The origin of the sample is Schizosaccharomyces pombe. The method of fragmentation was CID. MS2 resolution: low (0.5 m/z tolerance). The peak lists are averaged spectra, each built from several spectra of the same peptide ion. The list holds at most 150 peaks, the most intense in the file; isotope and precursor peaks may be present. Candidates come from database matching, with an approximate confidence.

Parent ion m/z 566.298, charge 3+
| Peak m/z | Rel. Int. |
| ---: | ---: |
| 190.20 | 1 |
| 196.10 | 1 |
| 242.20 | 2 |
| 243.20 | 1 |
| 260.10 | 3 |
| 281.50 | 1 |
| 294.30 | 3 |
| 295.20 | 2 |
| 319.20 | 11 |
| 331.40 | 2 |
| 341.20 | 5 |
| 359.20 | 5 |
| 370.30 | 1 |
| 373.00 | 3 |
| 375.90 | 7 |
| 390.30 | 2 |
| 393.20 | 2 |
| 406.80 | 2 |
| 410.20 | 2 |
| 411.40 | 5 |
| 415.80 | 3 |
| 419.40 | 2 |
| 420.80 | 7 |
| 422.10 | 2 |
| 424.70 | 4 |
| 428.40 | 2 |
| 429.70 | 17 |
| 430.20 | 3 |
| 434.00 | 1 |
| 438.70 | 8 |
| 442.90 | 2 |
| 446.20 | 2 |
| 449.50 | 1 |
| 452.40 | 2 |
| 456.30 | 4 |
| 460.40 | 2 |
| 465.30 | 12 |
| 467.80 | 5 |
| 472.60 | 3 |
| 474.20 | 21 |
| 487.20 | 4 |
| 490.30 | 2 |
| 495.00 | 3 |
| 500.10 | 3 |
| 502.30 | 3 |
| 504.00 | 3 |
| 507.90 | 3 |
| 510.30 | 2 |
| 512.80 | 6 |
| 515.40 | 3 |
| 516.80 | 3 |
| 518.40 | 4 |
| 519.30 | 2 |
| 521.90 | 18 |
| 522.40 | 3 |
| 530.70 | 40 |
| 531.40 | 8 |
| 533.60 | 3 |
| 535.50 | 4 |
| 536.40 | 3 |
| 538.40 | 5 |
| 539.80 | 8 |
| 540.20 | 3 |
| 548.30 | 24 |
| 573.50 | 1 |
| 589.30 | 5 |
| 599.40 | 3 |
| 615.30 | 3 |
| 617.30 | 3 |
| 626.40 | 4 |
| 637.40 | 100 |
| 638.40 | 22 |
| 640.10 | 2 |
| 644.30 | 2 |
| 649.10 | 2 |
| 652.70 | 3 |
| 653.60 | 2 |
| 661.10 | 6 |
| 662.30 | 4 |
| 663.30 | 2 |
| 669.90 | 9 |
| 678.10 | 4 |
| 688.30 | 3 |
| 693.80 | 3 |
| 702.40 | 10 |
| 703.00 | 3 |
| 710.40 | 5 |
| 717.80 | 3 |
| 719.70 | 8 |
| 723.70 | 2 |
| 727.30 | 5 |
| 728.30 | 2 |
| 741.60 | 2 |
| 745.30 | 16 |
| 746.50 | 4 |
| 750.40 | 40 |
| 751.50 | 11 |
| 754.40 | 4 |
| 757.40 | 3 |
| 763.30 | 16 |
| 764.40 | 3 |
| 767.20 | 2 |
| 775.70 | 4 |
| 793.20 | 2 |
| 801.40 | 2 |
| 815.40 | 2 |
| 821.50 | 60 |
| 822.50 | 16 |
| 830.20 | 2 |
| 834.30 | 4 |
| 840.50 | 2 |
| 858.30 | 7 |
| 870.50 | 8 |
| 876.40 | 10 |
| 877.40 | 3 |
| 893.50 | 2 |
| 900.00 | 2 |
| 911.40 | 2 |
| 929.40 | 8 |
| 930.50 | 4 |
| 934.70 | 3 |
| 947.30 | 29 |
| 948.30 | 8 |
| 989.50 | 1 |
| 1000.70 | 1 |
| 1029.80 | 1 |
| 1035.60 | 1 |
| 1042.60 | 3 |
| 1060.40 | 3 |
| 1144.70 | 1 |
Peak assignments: 393.20 y3 | 637.40 y5 | 319.20 y5(2+) | 750.40 y6 | 821.50 y7 | 467.80 y8(2+) | 1035.60 y9 | 626.40 y11(2+) | 669.90 y12(2+) | 719.70 y13(2+) | 260.10 b3 | 359.20 b4 | 763.30 b8 | 876.40 b9 | 438.70 b9(2+) | 947.30 b10 | 474.20 b10(2+) | 530.70 b11(2+) | 702.40 b14(2+) | 745.30 b8-H2O | 429.70 b9-H2O(2+) | 929.40 b10-H2O | 465.30 b10-H2O(2+) | 521.90 b11-H2O(2+) | 638.40 y5 M+1 | 751.50 y6 M+1 | 764.40 b8 M+1 | 822.50 y7 M+1 | 877.40 b9 M+1 | 930.50 b10-H2O M+1 | 948.30 b10 M+1
Assignment: DGSVSSETLALPFVFK - 0.50; else DGSVSSETIALPFVFK - 0.50
These differ only by I and L, which have the same mass.